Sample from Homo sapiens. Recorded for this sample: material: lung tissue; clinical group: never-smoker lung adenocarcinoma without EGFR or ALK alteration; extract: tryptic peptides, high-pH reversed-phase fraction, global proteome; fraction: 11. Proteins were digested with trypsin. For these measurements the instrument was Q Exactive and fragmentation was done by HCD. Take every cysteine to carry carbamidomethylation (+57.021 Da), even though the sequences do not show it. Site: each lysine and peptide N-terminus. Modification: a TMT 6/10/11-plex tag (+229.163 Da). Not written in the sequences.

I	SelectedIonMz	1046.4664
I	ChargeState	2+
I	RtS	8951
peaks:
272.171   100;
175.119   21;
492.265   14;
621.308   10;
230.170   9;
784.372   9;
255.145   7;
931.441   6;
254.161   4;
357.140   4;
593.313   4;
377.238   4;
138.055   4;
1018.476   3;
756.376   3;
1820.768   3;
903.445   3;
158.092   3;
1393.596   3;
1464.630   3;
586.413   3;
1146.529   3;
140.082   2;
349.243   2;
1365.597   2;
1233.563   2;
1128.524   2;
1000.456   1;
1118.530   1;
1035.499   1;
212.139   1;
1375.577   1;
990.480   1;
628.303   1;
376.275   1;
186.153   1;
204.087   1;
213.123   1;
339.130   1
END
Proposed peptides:
* FDEYFSQSCAPGSDPR (99%)
Mods: only the fixed ones | Molecular formula: C88[13C]4H131N22[15N]O31S | Theoretical neutral mass: 2090.9207 Da | Precursor mass error: -1.2 ppm | Cleavages seen: 12 of 15 | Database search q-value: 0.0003 | Source protein: Lactotransferrin (LTF, P02788) | Neutral mass: 2090.918 Da | Residues whose order the peaks leave open: P11-D14
Ions assigned: 175.119 [y1]; 272.171 [y2]; 628.303 [y6]; 377.238 [b1]; 492.265 [b2]; 621.308 [b3]; 784.372 [b4]; 931.441 [b5]; 1018.476 [b6]; 1146.529 [b7]; 1233.563 [b8]; 1393.596 [b9]; 1464.630 [b10]; 1820.768 [b14]; 158.092 [y1-NH3]; 254.161 [y2-H2O]; 255.145 [y2-NH3]; 1000.456 [b6-H2O]; 1128.524 [b7-H2O]; 1375.577 [b9-H2O]; 349.243 [a1]; 593.313 [a3]; 756.376 [a4]; 903.445 [a5]; 990.480 [a6]; 1118.530 [a7]; 1365.597 [a9]; 357.140 [int PGSD]; 230.170 [whole tag]